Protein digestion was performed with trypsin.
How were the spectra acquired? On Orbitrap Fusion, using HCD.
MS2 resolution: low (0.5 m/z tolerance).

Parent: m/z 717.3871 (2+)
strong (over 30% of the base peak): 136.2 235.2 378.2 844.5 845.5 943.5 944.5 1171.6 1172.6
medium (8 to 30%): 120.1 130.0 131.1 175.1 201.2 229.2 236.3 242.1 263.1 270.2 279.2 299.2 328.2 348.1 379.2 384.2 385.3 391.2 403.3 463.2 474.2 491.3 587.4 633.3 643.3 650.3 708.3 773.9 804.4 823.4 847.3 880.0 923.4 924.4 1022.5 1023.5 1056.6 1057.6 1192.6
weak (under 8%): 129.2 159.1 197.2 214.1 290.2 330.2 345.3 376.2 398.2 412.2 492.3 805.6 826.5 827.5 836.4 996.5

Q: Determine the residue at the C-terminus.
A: R = arginine.

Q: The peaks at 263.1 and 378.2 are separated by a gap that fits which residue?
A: The distance between the peaks is 115.1, which fits the residue mass of aspartate (D), 115.0.

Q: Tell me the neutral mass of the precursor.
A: Evaluating 2 × (m/z − 1.00728) gives 1432.760 Da.

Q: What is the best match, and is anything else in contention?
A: YVDIVEQLAIDR (confidence 99%)

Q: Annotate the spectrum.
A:
| m/z | ion |
|---|---|
| 175.1 | y1 |
| 235.2 | a2 |
| 263.1 | b2 |
| 290.2 | y2 |
| 378.2 | b3 |
| 379.2 | b3 13C |
| 385.3 | y3-H2O |
| 403.3 | y3 |
| 463.2 | a4 or y8-H2O++ |
| 474.2 | y4 |
| 491.3 | b4 |
| 492.3 | b4 13C |
| 587.4 | y5 |
| 708.3 | parent-H2O++ |
| 826.5 | y7-H2O |
| 844.5 | y7 |
| 845.5 | y7 13C |
| 847.3 | b7 |
| 943.5 | y8 |
| 944.5 | y8 13C |
| 1056.6 | y9 |
| 1057.6 | y9 13C |
| 1171.6 | y10 |
| 1172.6 | y10 13C |

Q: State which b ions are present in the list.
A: b2, b3, b4 and b7.